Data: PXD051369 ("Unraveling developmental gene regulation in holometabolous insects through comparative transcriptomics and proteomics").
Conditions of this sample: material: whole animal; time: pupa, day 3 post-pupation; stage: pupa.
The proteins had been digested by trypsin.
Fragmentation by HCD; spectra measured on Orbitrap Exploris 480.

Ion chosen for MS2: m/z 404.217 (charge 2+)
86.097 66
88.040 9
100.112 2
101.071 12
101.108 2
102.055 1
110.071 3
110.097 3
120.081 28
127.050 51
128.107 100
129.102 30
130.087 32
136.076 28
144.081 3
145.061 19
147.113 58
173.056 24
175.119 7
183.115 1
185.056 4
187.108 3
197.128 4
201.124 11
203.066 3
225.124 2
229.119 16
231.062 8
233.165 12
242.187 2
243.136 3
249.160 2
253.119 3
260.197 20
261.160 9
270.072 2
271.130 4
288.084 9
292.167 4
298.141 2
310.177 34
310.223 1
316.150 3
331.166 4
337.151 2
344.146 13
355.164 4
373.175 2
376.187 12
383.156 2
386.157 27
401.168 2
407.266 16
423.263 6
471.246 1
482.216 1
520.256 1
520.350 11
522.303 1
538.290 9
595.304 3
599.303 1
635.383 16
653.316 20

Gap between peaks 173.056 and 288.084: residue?
The residue matching the gap of 115.028 is aspartate (D), residue mass 115.027.

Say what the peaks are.
147.113	y1 +K
260.197	y2 +I
407.266	y3 +F
520.350	y4 +L
635.383	y5 +D
173.056	b2 +GD
288.084	b3 +D
401.168	b4 +L
129.102	y1-H2O
130.087	y1-NH3
242.187	y2-H2O
270.072	b3-H2O
383.156	b4-H2O
145.061	a2
373.175	a4
344.146	internal-DDL
376.187	internal-DLF
86.097	immonium L/I
88.040	immonium D
101.108	immonium K
120.081	immonium F

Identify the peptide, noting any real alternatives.
#1 GDDLFIK: 99%

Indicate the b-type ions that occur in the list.
b2, b3 and b4.

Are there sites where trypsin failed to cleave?
No missed cleavages.

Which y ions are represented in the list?
y1, y2, y3, y4 and y5.